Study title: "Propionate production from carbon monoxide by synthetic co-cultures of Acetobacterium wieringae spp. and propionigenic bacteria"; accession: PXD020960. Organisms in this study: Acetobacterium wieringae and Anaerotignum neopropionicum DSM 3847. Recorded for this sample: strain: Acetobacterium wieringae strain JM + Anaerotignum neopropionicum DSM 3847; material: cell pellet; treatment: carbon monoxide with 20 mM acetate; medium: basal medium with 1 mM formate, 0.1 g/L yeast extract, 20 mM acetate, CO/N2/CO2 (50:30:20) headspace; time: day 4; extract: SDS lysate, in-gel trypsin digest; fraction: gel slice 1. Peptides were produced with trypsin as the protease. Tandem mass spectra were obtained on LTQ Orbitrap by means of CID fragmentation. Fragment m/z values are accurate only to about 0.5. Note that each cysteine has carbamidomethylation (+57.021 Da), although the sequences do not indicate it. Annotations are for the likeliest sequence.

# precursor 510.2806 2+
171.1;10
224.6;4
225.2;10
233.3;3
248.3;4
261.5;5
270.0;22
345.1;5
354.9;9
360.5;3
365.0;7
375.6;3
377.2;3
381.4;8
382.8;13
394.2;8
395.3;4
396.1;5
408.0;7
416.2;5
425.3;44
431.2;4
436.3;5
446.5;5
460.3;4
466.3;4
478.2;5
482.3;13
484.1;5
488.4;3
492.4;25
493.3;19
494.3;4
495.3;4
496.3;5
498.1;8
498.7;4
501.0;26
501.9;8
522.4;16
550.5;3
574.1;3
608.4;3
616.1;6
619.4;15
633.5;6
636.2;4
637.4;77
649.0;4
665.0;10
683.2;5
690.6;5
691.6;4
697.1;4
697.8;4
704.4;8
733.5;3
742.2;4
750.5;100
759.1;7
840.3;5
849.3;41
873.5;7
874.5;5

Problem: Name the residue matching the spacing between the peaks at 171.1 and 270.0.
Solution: Spacing 98.9 -> valine (V), residue mass 99.1.

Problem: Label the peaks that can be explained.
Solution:
171.1,b2
270.0,b3
365.0,b4-H2O
408.0,y3
425.3,y7++
482.3,y8++
498.1,b5
501.0,precursor-H2O++
522.4,y4
637.4,y5
742.2,b7-NH3
750.5,y6
759.1,b7
849.3,y7

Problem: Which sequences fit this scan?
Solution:
* GLVLDNFNK [99%]

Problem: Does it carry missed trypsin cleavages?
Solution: Missed cleavages: none.

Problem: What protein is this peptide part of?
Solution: Chemotaxis protein CheA (LNN31_12390, A0ABY6HDM1, Acetobacterium wieringae), residues 336 to 344; it is shared, with other genes numbering 2.

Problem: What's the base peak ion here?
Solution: m/z 750.5 represents y6, namely the last 6 residues (LDNFNK), charge 1+.

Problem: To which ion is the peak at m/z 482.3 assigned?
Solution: m/z 482.3 is due to y8++, that is, the last 8 residues (LVLDNFNK), charge 2+.